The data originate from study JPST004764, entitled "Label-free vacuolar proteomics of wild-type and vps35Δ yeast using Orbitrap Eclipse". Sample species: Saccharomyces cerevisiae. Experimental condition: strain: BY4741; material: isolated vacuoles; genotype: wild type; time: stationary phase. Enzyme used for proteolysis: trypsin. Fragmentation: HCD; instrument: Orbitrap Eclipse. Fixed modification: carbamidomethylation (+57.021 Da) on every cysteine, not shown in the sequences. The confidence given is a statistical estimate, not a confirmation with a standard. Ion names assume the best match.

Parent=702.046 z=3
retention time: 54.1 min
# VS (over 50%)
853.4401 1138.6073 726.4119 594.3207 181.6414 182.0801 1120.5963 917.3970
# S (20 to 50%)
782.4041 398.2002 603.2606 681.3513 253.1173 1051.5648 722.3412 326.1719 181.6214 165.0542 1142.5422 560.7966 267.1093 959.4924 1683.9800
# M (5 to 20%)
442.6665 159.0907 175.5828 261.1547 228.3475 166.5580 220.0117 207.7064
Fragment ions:
398.20,y3
594.32,y5
681.35,y6
782.40,y7
853.44,y8
726.41,b6
1051.56,b9
1138.61,b10
1120.60,b10-H2O
560.80,b10-H2O++
267.11,int. HE
326.17,int. PLD
Putative IDs:
1) KLNLQEPLDSIATSPVHEL	highly likely, 90%
Monoisotopic mass: 2103.1212 Da
Intensity explained: 55%
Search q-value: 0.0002
Precursor neutral mass: 2103.116 Da
Cleavage: one end was not made by the enzyme